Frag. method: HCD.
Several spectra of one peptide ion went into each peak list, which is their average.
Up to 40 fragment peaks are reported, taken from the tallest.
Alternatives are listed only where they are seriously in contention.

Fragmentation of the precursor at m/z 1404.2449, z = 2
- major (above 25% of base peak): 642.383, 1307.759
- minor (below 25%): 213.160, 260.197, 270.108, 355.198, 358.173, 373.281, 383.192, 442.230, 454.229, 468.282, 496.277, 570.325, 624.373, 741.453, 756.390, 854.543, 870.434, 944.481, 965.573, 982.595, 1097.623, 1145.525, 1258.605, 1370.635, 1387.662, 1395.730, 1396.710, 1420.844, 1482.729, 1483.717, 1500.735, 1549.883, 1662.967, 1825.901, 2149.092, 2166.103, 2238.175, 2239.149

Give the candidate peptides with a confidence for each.
  VINDKGENGW(diox)LEIPIDQLVPGDIIK (99%)

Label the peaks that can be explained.
642.383 -> y6 | 1307.759 -> y12 | 1500.735 -> b13 | 383.192 -> int(PGDI) | 741.453 -> y7 | 496.277 -> int(PGDII) | 2166.103 -> b19 | 270.108 -> int(PGD) | 1662.967 -> y15 | 982.595 -> y9 | 1387.662 -> b12 | 1145.525 -> b10 | 1483.717 -> b13-NH3 | 1395.730 -> parent-NH3^2 | 756.390 -> b7 | 1420.844 -> y13 | 373.281 -> y3 | 1549.883 -> y14 | 454.229 -> int(PIDQ) | 1097.623 -> y10 | 1482.729 -> b13-H2O | 870.434 -> b8 | 965.573 -> y9-NH3 | 1825.901 -> b16 | 624.373 -> y6-H2O | 442.230 -> b4 | 1258.605 -> b11 | 2149.092 -> b19-NH3 | 2239.149 -> y20 13C | 260.197 -> y2 | 358.173 -> int(NDK) | 213.160 -> b2 | 570.325 -> b5 | 2238.175 -> y20 | 854.543 -> y8 | 1370.635 -> b12-NH3

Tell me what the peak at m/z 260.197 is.
m/z 260.197 represents y2, namely the last 2 residues (IK), charge 1+.

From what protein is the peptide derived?
Magnesium-transporting ATPase, P-type 1 (mgtA, P0ABB8), residues 162 to 186.

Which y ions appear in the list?
y2, y3, y6, y7, y8, y9, y10, y12, y13, y14, y15 and y20.

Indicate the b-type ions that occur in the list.
b2, b4, b5, b7, b8, b10, b11, b12, b13, b16 and b19.